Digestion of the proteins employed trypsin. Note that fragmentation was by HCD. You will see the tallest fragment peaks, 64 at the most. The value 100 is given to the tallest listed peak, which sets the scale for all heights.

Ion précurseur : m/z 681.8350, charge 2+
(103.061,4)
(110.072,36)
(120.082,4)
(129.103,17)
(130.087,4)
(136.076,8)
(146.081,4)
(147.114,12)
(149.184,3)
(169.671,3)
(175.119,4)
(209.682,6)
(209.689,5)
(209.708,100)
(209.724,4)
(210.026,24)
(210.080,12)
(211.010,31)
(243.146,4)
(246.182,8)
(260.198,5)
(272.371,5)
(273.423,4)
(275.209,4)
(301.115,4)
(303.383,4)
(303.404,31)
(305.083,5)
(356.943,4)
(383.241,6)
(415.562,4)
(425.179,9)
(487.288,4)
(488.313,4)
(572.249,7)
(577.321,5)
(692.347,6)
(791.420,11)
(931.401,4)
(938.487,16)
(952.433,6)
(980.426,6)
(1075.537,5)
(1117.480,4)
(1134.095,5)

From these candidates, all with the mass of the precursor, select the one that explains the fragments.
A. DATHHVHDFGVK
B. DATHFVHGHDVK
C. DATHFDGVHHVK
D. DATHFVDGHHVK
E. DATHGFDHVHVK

Selected: D, DATHFVDGHHVK. Totals of matched b and y ions: 6 for A, 9 for B, 10 for C, 12 for D and 8 for E.

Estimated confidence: very high
Peak assignments:
110.072,imm. H
129.103,y1-H2O
938.487,y8
147.114,y1
791.420,y7
425.179,b4
246.182,y2
572.249,b5
952.433,a9
383.241,y3
980.426,b9
692.347,y6
577.321,y5
1075.537,y9
1117.480,b10
130.087,y1-NH3
120.082,imm. F